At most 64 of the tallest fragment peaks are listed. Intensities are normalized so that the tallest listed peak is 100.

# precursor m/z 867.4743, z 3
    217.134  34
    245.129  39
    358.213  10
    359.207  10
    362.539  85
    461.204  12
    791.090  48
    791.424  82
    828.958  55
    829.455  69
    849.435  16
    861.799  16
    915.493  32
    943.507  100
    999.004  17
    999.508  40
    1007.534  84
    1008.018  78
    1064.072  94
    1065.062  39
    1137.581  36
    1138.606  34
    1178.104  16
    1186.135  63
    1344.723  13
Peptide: KTPFLQGGDAGNREHLINNLIHR
Probability correct: 90%
Chemical formula: C113H182N38O33
Calculated monoisotopic mass: 2599.3732 Da
Precursor error: +10.7 ppm
Matched intensity: 66%
Bond coverage: 7 of 22
Protein's organism: Dictyostelium discoideum
Neutral mass: 2599.401 Da
Residues whose order the peaks leave open: K1-T2, A10-R23
Fragment annotation:
y14^2 828.958
y17^2 943.507
y18^2 1007.534
y19^2 1064.072
y20^2 1137.581
y21^2 1186.135
y21^3 791.090
b6^2 358.213
b8 829.455
y18-17^2 999.004
precursor-17^3 861.799
int(PF-28) 217.134
int(PF) 245.129
y21^3 isotope 791.424

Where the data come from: Taxon: Dictyostelium discoideum. Enzymatic digestion was performed using trypsin. Spectra were acquired by HCD fragmentation; the instrument was Q Exactive.